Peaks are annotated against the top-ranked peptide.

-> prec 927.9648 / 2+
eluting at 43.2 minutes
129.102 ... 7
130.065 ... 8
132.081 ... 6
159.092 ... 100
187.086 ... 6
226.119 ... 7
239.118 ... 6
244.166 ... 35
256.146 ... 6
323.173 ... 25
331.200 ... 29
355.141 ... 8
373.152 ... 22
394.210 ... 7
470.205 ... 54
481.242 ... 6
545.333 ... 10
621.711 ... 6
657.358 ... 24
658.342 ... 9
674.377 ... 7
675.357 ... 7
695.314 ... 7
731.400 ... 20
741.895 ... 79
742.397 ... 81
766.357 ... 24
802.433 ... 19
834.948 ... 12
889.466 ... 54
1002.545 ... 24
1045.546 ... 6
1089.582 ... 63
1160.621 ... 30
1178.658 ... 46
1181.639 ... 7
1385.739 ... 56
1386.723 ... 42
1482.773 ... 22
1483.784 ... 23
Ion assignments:
244.166 → y2 +PK
331.200 → y3 +S
545.333 → y5 +LT
674.377 → y6 +E
731.400 → y7 +G
802.433 → y8 +A
889.466 → y9 +S
1002.545 → y10 +L
1089.582 → y11 +S
1160.621 → y12 +A
1385.739 → y14 +PQ
1482.773 → y15 +P
741.895 → y15^2
834.948 → y16^2 +W
373.152 → b3 +GEW
470.205 → b4 +P
695.314 → b6 +PQ
766.357 → b7 +A
129.102 → y1-H2O
657.358 → y6-NH3
355.141 → b3-H2O
226.119 → internal-PQ
323.173 → internal-PPQ
394.210 → internal-PPQA
481.242 → internal-PPQAS
159.092 → immonium W
742.397 → y15^2 iso1
1483.784 → y15 iso1
Candidate sequences:
* GEWPPQASLSAGELTSPK | 99%
Mods: none | Monoisotopic mass: 1853.9159 Da | Mass error: -0.5 ppm | Bond coverage: 13 of 17 | Measured neutral mass: 1853.915 Da | Residues whose order the peaks leave open: G1-E2, P5-Q6, L14-T15, P17-K18

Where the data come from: Source organism: Homo sapiens. Peptides were fragmented with HCD.